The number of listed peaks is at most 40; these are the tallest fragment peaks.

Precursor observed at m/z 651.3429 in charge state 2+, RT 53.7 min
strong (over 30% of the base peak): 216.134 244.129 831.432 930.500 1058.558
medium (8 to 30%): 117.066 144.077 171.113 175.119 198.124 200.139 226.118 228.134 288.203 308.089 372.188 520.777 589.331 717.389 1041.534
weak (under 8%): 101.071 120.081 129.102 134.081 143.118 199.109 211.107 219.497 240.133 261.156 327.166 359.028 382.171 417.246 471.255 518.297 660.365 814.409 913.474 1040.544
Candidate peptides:
1) [+57.0215]-SVQVNGAATELR: 60%
2) another sequence or form: 40%
Identified fragments:
101.071	immonium Q
117.066	a1
175.119	y1
200.139	int. VQ-CO
216.134	a2
226.118	b2-H2O
228.134	int. VQ
244.129	b2
288.203	y2
372.188	b3
417.246	y3
471.255	b4
518.297	y4
520.777	y10-H2O++
589.331	y5
660.365	y6
717.389	y7
814.409	y8-NH3
831.432	y8
913.474	y9-NH3
930.500	y9
1040.544	y10-H2O
1041.534	y10-NH3
1058.558	y10

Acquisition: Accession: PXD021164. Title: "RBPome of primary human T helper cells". Species sampled: Homo sapiens. Sample conditions: material: CD4+ T helper cells (TH0 culture); treatment: UV crosslinking; extract: oligo-dT RNA interactome capture eluate, RNase treated. Peptides were produced with trypsin as the protease. Spectra from Q Exactive HF, fragmentation method HCD.